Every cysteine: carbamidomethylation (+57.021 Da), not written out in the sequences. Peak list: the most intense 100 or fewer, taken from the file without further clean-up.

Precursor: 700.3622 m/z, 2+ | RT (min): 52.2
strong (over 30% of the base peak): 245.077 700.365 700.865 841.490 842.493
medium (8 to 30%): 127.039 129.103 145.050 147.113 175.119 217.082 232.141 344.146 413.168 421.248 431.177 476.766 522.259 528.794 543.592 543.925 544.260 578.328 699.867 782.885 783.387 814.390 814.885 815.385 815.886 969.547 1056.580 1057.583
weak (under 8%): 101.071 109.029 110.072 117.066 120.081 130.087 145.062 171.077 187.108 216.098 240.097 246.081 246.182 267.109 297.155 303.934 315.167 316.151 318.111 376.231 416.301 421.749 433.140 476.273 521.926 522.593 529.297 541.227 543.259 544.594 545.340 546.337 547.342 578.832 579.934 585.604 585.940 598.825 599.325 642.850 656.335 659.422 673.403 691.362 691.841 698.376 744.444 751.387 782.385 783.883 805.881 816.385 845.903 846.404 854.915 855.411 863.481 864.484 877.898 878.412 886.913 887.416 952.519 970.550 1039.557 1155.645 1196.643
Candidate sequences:
1. DEVSQPAQELKR, high
Calculated mass: 1398.7103 Da; Mass error: -0.3 ppm; Matched intensity: 54%; Bond coverage: 10 of 11; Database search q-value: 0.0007; Protein: Collagen alpha-3(VI) chain (Col6a3, E9PWQ3); Protein positions: 562-573
Explained peaks: [(841.490, "y7"), (700.365, "precursor++"), (245.077, "b2"), (700.865, "precursor++ isotope"), (842.493, "y7 isotope"), (344.146, "b3"), (1056.580, "y9"), (421.248, "y7++"), (528.794, "y9++"), (175.119, "y1"), (431.177, "b4"), (578.328, "y10++"), (1057.583, "y9 isotope"), (217.082, "a2"), (969.547, "y8"), (413.168, "b4-H2O"), (476.766, "y8-NH3++"), (216.098, "internal SQ"), (101.071, "imm. Q"), (529.297, "y9++ isotope"), (297.155, "internal QPA"), (578.832, "y10++ isotope"), (187.108, "internal VS"), (476.273, "y8-H2O++"), (691.362, "precursor-H2O++"), (246.081, "b2 isotope"), (970.550, "y8 isotope"), (744.444, "y6"), (315.167, "internal VSQ"), (545.340, "y4"), (673.403, "y5"), (541.227, "b5-H2O"), (421.749, "y7++ isotope"), (1039.557, "y9-NH3"), (642.850, "y11++"), (316.151, "a3"), (1155.645, "y10"), (952.519, "y8-NH3"), (416.301, "y3")]

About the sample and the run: The sample was obtained from Mus musculus. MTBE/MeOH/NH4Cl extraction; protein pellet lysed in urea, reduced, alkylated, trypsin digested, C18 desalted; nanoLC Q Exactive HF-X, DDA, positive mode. Sample details: genotype: wild type; health: healthy. For digestion, trypsin was used. The peptide ions were fragmented by HCD; the mass spectrometer was Q Exactive HF-X.